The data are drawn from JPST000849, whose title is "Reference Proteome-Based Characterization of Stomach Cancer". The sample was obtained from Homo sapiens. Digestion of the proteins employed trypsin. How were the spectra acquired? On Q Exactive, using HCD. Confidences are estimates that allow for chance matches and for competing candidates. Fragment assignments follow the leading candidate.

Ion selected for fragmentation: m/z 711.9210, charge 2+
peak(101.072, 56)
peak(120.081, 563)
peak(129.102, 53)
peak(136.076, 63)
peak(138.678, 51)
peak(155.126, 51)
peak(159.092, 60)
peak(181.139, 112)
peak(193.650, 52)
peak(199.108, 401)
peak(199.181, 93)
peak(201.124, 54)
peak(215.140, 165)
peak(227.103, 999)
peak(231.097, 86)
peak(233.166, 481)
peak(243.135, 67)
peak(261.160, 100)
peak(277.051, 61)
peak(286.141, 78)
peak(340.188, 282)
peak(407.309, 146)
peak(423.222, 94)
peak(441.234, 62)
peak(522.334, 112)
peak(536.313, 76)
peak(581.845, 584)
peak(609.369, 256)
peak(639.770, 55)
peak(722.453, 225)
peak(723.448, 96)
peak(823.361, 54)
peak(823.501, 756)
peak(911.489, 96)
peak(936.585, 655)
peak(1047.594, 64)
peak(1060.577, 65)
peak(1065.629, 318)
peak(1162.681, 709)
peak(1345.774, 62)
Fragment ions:
y1+	181.139
y3+	407.309
y4+	522.334
y5+	609.369
y6+	722.453
y7+	823.501
y8+	936.585
y9+	1065.629
y10+	1162.681
y10++	581.845
b2+	261.160
a2+	233.166
int. PE-CO	199.108
int. IS	201.124
int. IT	215.140
int. PE	227.103
int. EI	243.135
int. IPE	340.188
int. PEIT	441.234
immonium F	120.081
Sequence: FIPEITISDILR[Label:13C(6)]
Confidence: almost certain
Modified residues: a heavy SILAC label on R12
Matched intensity: 84%
Bond coverage: 9 of 11
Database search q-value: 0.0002
Source protein: L-2-hydroxyglutarate dehydrogenase, mitochondrial (L2HGDH, Q9H9P8)
Residues: 388-399
Taxon: Homo sapiens
Precursor neutral mass: 1421.827 Da